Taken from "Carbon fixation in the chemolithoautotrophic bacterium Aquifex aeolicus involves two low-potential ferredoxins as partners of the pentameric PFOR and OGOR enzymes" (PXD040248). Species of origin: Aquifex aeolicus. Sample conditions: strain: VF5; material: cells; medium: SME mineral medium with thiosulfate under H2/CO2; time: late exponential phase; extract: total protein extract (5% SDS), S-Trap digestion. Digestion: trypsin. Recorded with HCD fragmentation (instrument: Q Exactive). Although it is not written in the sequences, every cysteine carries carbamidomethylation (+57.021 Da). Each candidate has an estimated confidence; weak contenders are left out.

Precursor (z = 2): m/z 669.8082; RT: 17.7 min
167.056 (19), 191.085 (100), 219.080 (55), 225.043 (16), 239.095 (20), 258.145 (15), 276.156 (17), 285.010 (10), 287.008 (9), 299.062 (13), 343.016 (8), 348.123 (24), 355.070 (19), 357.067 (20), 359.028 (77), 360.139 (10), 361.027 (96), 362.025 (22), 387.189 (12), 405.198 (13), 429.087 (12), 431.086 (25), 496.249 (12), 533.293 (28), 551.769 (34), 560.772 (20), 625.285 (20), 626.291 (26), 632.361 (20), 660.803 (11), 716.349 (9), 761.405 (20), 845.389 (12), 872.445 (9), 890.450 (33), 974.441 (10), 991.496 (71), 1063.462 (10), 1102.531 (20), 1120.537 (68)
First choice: SMETEEVKEEK, probability 0.99
Modified residues: none; Elemental formula: C54H91N13O24S; Calculated monoisotopic mass: 1337.6021 Da; Intensity explained: 60%; Source protein: Uncharacterized protein aq_1873 (aq_1873, O67720); Location: 272-282; Taxon: Aquifex aeolicus; Measured neutral mass: 1337.602 Da; Stretches of unproven order: E10-K11
Annotation:
167.056 19 ?
191.085 100 a(2)
219.080 55 b(2)
225.043 16 ?
239.095 20 ?
258.145 15 y(2)-H2O
276.156 17 y(2)
285.010 10 ?
287.008 9 ?
299.062 13 ?
343.016 8 ?
348.123 24 b(3)
355.070 19 ?
357.067 20 ?
359.028 77 ?
360.139 10 ETE internal
361.027 96 ?
362.025 22 ?
387.189 12 y(3)-H2O
405.198 13 y(3)
429.087 12 ?
431.086 25 ?
496.249 12 y(8)++
533.293 28 y(4)
551.769 34 y(9)-H2O++
560.772 20 y(9)++
625.285 20 ?
626.291 26 y(10)++
632.361 20 y(5)
660.803 11 precursor-H2O++
716.349 9 ?
761.405 20 y(6)
845.389 12 ?
872.445 9 y(7)-H2O
890.450 33 y(7)
974.441 10 ?
991.496 71 y(8)
1063.462 10 b(9)
1102.531 20 y(9)-H2O
1120.537 68 y(9)